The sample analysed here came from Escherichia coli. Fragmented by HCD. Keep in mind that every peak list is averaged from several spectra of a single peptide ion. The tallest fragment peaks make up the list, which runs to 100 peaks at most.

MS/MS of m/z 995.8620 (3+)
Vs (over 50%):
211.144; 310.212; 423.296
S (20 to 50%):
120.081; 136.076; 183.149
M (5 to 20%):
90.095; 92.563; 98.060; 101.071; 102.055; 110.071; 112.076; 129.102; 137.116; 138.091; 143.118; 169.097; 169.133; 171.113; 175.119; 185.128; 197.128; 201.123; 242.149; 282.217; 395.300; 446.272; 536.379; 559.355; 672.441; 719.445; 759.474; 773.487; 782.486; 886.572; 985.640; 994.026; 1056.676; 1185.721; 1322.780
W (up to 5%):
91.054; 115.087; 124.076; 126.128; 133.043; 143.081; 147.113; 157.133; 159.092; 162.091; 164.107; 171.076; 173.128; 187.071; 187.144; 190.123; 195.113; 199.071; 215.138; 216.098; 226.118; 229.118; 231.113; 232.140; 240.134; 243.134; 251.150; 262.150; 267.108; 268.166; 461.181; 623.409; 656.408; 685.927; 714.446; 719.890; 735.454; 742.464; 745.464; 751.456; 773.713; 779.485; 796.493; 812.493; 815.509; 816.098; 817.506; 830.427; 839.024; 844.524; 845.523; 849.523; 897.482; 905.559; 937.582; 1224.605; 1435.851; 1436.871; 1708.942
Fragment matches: y1 +R at 175.12 | y2 +S at 262.15 | y4 +AI at 446.27 | y5 +L at 559.36 | y6 +L at 672.44 | y7 +T at 773.49 | y8 +L at 886.57 | y9 +V at 985.64 | y10 +A at 1056.68 | y11 +E at 1185.72 | y12 +H at 1322.78 | y13 +I at 1435.85 | y16 +GSE at 1708.94 | y18++ +YD at 994.03 | a1 at 129.10 | immonium E at 102.06 | immonium H at 110.07 | immonium C(cam) at 133.04 | immonium Y at 136.08 | y13 iso1 at 1436.87
Match: [Carbamyl]-IGVILSGC[Carbamidomethyl]GVYDGSEIHEAVLTLLAISR
Match confidence: very high, 99%
Next best: none found
Mods: carbamylation on the N-terminus and carbamidomethylation on C8
Theoretical neutral mass: 2984.5641 Da
Bond coverage: 14 of 27
Protein's organism: Escherichia coli